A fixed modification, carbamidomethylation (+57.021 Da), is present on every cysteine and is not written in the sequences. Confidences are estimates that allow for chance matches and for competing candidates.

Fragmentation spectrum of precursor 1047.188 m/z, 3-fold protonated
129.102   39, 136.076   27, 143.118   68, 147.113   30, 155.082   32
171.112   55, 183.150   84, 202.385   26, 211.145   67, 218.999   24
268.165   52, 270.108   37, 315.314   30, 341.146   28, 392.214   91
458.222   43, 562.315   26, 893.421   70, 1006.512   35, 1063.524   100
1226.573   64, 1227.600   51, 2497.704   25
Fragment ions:
1063.524	y11
392.214	y4
183.150	int PL-28
893.421	y9
143.118	a2
211.145	int PL
1226.573	y12
171.112	b2
268.165	int GPL
458.222	b5
129.102	y1-18
1006.512	y10
155.082	int GP
147.113	y1
136.076	Imm-Y
562.315	y6
Sequences that fit:
#1 AVEGTPFASLAEQMTGPLIYGISEDAVSSAK, 0.90
Matched intensity: 80% | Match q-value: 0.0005 | Source protein: Large ribosomal subunit protein uL10 (rplJ, Q0K604) | Organism: Cupriavidus necator | Neutral mass: 3138.542 Da

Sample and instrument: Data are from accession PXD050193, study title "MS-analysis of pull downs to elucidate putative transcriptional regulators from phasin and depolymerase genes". Derived from Cupriavidus necator H16. The sample: strain: Re2058/pCB113 (derived from H16); material: promoter pull-down eluate from crude protein extract; medium: mineral salts medium with canola oil and urea; treatment: promoter DNA pull-down. Enzymatic digestion was performed using trypsin. MS instrument: Q Exactive HF. Charge deconvolution was applied to those fragments whose charge was readable.